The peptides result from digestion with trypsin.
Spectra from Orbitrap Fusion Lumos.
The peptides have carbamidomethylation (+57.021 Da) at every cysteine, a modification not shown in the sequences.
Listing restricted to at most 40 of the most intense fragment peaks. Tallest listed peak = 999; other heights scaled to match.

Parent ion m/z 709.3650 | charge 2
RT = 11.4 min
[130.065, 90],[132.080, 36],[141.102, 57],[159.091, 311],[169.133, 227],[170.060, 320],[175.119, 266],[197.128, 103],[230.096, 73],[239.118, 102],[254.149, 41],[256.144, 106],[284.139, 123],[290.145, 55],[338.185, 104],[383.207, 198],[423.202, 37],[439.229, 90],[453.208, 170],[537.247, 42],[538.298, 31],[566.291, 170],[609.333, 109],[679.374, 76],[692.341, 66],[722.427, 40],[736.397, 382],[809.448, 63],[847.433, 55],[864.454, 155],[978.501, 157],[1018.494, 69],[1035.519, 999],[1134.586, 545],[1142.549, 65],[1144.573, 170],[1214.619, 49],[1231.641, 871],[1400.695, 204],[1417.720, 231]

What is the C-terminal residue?
Arginine (R).

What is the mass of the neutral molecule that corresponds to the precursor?
Neutral mass: 1416.715 Da; formula: (m/z − 1.00728) × 2.

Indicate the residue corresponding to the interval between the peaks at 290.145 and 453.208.
Measured gap 163.063 versus residue mass 163.063: a match to tyrosine (Y).

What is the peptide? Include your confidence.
{"WPVGNQGLLYDR": 0.99}

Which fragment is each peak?
y1 (175.12); y2 (290.15); y3 (453.21); y4 (566.29); y5 (679.37); y6 (736.40); y7 (864.45); y8 (978.50); y9 (1035.52); y10 (1134.59); y11 (1231.64); b2 (284.14); b3 (383.21); y7-17 (847.43); y9-17 (1018.49); y11-17 (1214.62); b5-17 (537.25); a2 (256.14); p (1417.72); int PV-28 (169.13); int PV (197.13); int PVG (254.15); Imm-W (159.09)